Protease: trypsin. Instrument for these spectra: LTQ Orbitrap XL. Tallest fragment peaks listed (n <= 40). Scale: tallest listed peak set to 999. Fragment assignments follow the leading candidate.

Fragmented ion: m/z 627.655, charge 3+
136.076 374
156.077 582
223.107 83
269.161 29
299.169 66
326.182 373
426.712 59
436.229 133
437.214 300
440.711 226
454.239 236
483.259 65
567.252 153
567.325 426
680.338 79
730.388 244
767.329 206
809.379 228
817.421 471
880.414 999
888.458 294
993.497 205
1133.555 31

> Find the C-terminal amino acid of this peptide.
It is histidine (H).

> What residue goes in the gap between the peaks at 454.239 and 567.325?
The distance between the peaks is 113.086, which fits the residue mass of leucine or isoleucine (L/I), 113.084.

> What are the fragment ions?
156.077 -> y1, 269.161 -> y2, 326.182 -> y3, 454.239 -> y4, 567.325 -> y5, 730.388 -> y6, 817.421 -> y7, 888.458 -> y8, 567.252 -> b5, 680.338 -> b6, 809.379 -> b7, 880.414 -> b8, 440.711 -> b8^2+, 993.497 -> b9, 436.229 -> y4-H2O, 437.214 -> y4-NH3, 1133.555 -> b11-H2O, 299.169 -> int. IQG, 136.076 -> Y immonium

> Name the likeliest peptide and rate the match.
LSNHDIEALASYIQGLH
Confidence: firm

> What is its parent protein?
Cytochrome c4 (cc, Q88RK3), residues 189 to 205.

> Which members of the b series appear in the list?
b5, b6, b7, b8 and b9.

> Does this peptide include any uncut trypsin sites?
The peptide contains none.

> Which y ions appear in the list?
y1, y2, y3, y4, y5, y6, y7 and y8.